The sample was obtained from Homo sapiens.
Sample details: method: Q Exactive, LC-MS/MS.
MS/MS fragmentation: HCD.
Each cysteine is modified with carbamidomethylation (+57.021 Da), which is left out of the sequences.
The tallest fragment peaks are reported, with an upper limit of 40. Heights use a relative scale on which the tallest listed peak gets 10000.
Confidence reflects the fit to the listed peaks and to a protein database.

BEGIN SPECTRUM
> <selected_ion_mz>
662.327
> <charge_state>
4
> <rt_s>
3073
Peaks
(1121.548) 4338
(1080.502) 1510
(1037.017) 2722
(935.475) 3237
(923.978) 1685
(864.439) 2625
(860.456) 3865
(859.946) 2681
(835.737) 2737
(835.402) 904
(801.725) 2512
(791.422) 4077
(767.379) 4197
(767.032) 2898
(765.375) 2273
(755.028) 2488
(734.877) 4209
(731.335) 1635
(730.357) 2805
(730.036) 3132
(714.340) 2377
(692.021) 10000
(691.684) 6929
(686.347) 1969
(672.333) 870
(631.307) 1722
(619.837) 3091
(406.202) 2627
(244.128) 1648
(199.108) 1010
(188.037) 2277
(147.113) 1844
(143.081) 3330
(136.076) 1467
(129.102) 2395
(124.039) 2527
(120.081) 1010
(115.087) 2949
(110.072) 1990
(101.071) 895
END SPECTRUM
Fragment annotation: 101.071 (Imm-Q); 110.072 (Imm-H); 115.087 (a2); 143.081 (b2); 244.128 (b3); 619.837 (y11^2); 672.333 (y6); 691.684 (y18^3); 692.021 (y18^3+i); 730.036 (y19^3); 734.877 (y13^2); 791.422 (y14^2); 801.725 (y21^3); 835.402 (y22^3); 859.946 (y15^2); 923.978 (y16^2); 1037.017 (y18^2)
Top hit: AATSQDPEQHLTELREPAPGTNQR
How sure: fairly confident
Molecular formula: C109H176N36O41
Calculated mass: 2645.2794 Da
Bond coverage: 10 of 23
From protein: COP9 signalosome complex subunit 7a (COPS7A, Q9UBW8)
Protein positions: 229-252
Organism: Homo sapiens
Residues whose order the peaks leave open: S4-Q5, P7-E8, T12-E13, L14-A18, P19-R24
Looks chimeric with: GM(ox)GEAVQEFVDK, charge 2, m/z 663.31; its peaks: 147.113 (y1); 765.375 (y6); 864.439 (y7); 935.475 (y8); 1121.548 (y10)